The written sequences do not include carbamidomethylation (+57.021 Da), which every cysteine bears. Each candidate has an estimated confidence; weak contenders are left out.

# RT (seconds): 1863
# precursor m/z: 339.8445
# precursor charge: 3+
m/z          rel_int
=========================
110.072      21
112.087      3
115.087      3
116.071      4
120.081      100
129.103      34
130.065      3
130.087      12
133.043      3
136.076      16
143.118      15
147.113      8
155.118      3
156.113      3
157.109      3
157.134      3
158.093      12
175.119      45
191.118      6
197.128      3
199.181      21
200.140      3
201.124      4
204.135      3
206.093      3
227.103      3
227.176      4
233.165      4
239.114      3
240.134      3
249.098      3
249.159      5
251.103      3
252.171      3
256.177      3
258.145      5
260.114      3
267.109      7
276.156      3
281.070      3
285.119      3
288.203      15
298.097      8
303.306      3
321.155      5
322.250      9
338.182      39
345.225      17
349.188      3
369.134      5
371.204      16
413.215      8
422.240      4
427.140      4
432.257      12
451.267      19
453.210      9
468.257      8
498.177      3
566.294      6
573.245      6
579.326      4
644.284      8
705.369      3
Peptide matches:
1. LIFACHEK (prob. 99%)
Mods: only the fixed ones
Theoretical neutral mass: 1016.5113 Da
Error: +0.3 ppm
Intensity explained: 41%
Bond coverage: 6 of 7
Protein: Protein S100-A9 (S100a9, P31725)
Species: Mus musculus
Neutral mass: 1016.512 Da
Order taken from the database: none
Peak assignments:
imm F 120.08
y1-H2O 129.10
a2 199.18
imm H 110.07
y1-NH3 130.09
y1 147.11
y5 644.28
y3 413.22
y4 573.25
int(ACH) 369.13
y2-H2O 258.15
int(CHE) 427.14
b2 227.18
int(ACHE) 498.18
imm C(cam) 133.04
y2 276.16

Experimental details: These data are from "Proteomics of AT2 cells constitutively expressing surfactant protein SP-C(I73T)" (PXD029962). organism=Mus musculus. Experimental condition: strain: C57BL/6J; material: isolated lung alveolar type 2 cells; genotype: wild type (WT/CreERT). The protease used was trypsin. Mass spectrometer: Q Exactive HF. Fragmentation method: HCD.